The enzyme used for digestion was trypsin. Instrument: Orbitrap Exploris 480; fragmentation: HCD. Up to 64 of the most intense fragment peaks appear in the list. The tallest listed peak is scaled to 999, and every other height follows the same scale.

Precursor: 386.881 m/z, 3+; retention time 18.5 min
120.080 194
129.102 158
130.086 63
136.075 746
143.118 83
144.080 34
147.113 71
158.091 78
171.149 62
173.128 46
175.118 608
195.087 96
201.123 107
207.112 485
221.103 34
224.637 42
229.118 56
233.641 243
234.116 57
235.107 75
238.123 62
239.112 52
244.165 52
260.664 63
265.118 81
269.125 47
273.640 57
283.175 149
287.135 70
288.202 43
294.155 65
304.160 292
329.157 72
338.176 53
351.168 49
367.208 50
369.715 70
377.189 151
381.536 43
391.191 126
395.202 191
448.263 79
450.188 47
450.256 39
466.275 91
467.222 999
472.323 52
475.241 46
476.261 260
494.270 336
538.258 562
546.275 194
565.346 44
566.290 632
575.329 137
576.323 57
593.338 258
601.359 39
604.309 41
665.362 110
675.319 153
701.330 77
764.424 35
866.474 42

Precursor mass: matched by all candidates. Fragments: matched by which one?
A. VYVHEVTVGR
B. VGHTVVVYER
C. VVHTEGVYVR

B: VGHTVVVYER.

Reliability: 99%
Ion assignments:
- a2, 129.102
- Imm-Y, 136.075
- y1-NH3, 158.091
- int(TV-CO), 173.128
- y1, 175.118
- int(GH), 195.087
- int(TV), 201.123
- int(HT-H2O), 221.103
- y3++, 234.116
- int(HT), 239.112
- y2-NH3, 287.135
- b3, 294.155
- y2, 304.160
- a4, 367.208
- b4-H2O, 377.189
- b4, 395.202
- a5, 466.275
- y3, 467.222
- b5-H2O, 476.261
- b5, 494.270
- a6, 565.346
- y4, 566.290
- b6-H2O, 575.329
- b6, 593.338
- y5, 665.362
- y6, 764.424